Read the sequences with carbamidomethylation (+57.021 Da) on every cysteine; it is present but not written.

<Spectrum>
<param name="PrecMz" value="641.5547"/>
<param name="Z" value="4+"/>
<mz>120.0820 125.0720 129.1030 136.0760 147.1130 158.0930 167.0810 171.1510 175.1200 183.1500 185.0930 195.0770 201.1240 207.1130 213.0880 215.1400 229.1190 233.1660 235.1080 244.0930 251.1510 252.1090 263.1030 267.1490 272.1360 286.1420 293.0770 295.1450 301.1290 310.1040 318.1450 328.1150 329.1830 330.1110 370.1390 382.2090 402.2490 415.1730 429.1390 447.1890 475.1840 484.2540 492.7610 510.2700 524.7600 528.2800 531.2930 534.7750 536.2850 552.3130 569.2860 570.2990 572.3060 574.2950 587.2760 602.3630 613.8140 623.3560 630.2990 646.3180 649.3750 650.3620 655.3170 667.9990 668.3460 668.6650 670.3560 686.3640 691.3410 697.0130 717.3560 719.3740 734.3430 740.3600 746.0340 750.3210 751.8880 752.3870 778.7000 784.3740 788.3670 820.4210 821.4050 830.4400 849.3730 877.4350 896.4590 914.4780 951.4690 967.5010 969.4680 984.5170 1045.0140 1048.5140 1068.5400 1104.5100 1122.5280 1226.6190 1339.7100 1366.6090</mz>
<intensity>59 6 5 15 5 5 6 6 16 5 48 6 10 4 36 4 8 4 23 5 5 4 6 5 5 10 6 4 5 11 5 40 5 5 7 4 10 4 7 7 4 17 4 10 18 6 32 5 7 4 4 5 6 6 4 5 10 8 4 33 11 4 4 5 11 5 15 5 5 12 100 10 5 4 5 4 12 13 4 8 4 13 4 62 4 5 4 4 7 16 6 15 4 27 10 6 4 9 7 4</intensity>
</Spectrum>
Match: DPDFSTFNHYLSATHLADEINR
Chance of being right: 99%
Intensity explained: 67%
Bond coverage: 18 of 21
Fragment annotation: 175.1200 = y1 | 402.2490 = y3 | 531.2930 = y4 | 646.3180 = y5 | 717.3560 = y6 | 830.4400 = y7 | 967.5010 = y8 | 484.2540 = y8(2+) | 1068.5400 = y9 | 534.7750 = y9(2+) | 570.2990 = y10(2+) | 1226.6190 = y11 | 613.8140 = y11(2+) | 1339.7100 = y12 | 670.3560 = y12(2+) | 751.8880 = y13(2+) | 820.4210 = y14(2+) | 877.4350 = y15(2+) | 667.9990 = y17(3+) | 1045.0140 = y18(2+) | 697.0130 = y18(3+) | 746.0340 = y19(3+) | 784.3740 = y20(3+) | 213.0880 = b2 | 328.1150 = b3 | 475.1840 = b4 | 158.0930 = y1-NH3 | 272.1360 = y2-NH3 | 195.0770 = b2-H2O | 310.1040 = b3-H2O | 185.0930 = a2 | 447.1890 = a4 | 201.1240 = internal LS | 207.1130 = internal FS-CO | 235.1080 = internal FS | 251.1510 = internal HL | 252.1090 = internal NH | 263.1030 = internal DF | 301.1290 = internal HY | 415.1730 = internal NHY | 120.0820 = immonium F | 136.0760 = immonium Y | 752.3870 = y13(2+) M+1

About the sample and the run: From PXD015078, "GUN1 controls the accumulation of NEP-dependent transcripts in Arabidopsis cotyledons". Taxonomy: Arabidopsis thaliana. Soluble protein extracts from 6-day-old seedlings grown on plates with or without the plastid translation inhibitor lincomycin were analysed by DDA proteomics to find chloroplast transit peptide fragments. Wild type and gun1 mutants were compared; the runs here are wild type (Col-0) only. Recorded for this sample: strain: Col-0; genotype: wild type; material: seedlings (cotyledons); treatment: none (no lincomycin); time: 6 days after sowing; extract: soluble protein fraction. The proteins underwent trypsin digestion. Acquired on Q Exactive.